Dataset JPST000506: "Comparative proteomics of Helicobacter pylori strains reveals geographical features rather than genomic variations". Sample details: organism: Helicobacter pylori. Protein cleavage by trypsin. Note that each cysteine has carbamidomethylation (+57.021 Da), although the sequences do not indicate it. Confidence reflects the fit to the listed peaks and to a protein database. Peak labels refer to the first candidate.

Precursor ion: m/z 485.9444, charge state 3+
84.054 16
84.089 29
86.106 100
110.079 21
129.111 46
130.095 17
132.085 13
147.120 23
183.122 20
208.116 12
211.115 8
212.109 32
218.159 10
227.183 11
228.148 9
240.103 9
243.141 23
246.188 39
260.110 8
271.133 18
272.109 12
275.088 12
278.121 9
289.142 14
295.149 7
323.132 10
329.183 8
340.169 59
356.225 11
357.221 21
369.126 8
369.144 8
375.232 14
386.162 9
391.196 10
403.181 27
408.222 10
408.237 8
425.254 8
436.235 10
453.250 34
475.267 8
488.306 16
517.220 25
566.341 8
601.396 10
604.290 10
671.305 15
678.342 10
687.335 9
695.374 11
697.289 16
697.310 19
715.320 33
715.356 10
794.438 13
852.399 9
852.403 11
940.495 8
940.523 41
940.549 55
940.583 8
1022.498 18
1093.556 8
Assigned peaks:
* 940.549 = y8
* 488.306 = y4
* 356.225 = y6-H2O(2+)
* 601.396 = y5
Best candidate: LNCKPNQLLEVK
How sure: 90%
Mods: only the fixed ones
Monoisotopic mass: 1454.7915 Da
Share of listed intensity explained: 8%
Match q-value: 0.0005
Observed mass: 1454.811 Da